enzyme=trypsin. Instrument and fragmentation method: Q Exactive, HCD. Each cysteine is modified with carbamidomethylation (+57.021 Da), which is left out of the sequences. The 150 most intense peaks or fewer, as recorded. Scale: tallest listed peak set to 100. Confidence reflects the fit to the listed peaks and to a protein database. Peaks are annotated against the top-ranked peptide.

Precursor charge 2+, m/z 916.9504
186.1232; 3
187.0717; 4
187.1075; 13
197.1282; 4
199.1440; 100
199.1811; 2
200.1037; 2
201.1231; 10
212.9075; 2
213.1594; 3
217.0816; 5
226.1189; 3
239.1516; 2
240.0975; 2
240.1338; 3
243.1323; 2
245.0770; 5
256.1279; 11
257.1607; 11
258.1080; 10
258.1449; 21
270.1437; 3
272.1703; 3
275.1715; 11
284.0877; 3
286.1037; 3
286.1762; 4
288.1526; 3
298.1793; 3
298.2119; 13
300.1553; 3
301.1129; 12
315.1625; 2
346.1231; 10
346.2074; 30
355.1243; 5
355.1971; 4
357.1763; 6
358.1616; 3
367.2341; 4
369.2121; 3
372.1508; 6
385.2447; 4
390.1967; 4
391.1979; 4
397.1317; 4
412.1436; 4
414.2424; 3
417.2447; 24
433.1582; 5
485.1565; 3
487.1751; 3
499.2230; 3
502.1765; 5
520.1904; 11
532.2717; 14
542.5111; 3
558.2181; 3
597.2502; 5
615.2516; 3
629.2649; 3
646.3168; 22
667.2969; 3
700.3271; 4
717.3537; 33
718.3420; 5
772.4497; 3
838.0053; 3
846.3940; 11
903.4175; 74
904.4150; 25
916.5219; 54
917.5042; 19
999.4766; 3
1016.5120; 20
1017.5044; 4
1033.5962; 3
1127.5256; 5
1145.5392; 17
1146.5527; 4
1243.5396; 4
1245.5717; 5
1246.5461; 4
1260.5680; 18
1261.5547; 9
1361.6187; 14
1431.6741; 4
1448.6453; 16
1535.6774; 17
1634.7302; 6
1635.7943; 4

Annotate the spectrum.
275.1715 -> y2; 346.2074 -> y3; 417.2447 -> y4; 532.2717 -> y5; 646.3168 -> y6; 717.3537 -> y7; 846.3940 -> y8; 903.4175 -> y9; 1145.5392 -> y11; 1260.5680 -> y12; 1361.6187 -> y13; 1448.6453 -> y14; 1535.6774 -> y15; 1634.7302 -> y16; 199.1440 -> b2; 298.2119 -> b3; 385.2447 -> b4; 257.1607 -> y2-H2O; 258.1449 -> y2-NH3; 700.3271 -> y7-NH3; 999.4766 -> y10-NH3; 1127.5256 -> y11-H2O; 1243.5396 -> y12-NH3; 367.2341 -> b4-H2O; 187.0717 -> int(GE); 187.1075 -> int(VS); 200.1037 -> int(AQ); 217.0816 -> int(TD); 240.0975 -> int(GEA-H2O); 243.1323 -> int(EL); 245.0770 -> int(DE); 258.1080 -> int(GEA); 286.1762 -> int(VVS); 300.1553 -> int(ELG); 301.1129 -> int(AND); 346.1231 -> int(TDE); 358.1616 -> int(DEL); 372.1508 -> int(GEAN); 433.1582 -> int(STDE); 904.4150 -> y9 M+1

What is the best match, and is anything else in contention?
1. VVVSSTDELGEANDAAQK, 0.99

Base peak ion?
m/z 199.1440, ion b2, the first 2 residues (VV), charge 1+.

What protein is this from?
Uncharacterized protein (LMXM_03_0880, E9AJX2), residues 467 to 484.

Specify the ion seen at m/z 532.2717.
The peak at m/z 532.2717 is assigned to y5, which represents the last 5 residues (DAAQK), charge 1+.